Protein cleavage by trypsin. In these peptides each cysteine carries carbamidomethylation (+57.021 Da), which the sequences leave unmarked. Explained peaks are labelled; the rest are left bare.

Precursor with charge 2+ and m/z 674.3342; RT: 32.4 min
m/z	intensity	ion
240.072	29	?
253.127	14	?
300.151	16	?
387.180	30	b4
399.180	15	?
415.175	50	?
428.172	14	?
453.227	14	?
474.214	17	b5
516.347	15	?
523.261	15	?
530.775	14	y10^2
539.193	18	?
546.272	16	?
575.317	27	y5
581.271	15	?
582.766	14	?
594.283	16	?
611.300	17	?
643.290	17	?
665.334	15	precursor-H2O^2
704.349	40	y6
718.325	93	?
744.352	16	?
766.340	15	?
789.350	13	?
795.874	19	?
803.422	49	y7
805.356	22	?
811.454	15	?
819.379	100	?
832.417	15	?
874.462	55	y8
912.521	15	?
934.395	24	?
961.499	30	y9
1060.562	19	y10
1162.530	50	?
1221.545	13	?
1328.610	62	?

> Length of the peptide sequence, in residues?
Its length is 13 residues.

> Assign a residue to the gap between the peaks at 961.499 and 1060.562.
With a residue mass of 99.068, valine (V) matches the gap of 99.063.

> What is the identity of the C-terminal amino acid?
R, that is, arginine.

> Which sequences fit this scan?
TGEVSAVEASIER
Match probability: 0.99

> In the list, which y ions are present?
y5, y6, y7, y8, y9 and y10.